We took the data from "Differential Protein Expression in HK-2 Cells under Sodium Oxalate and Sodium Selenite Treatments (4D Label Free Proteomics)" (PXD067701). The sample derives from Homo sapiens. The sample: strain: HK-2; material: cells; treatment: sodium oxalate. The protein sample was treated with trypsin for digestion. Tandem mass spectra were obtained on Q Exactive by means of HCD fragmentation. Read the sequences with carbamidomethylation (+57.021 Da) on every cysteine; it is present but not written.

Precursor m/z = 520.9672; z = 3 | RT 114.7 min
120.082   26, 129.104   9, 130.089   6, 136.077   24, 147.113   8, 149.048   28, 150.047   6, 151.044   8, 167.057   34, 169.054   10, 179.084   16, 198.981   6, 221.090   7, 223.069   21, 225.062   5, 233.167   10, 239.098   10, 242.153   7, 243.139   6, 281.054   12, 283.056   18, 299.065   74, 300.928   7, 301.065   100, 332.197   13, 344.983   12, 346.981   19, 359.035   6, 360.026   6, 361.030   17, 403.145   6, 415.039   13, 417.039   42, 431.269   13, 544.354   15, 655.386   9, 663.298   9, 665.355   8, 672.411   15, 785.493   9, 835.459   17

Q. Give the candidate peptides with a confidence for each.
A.
1. FLSDAEIIQLVNAK [0.99]

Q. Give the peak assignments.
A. 120.082 -> immonium F, 672.411 -> y6, 544.354 -> y5, 332.197 -> y3, 431.269 -> y4, 233.167 -> a2, 129.104 -> y1-H2O, 655.386 -> y6-NH3, 663.298 -> b6, 785.493 -> y7, 147.113 -> y1, 130.089 -> y1-NH3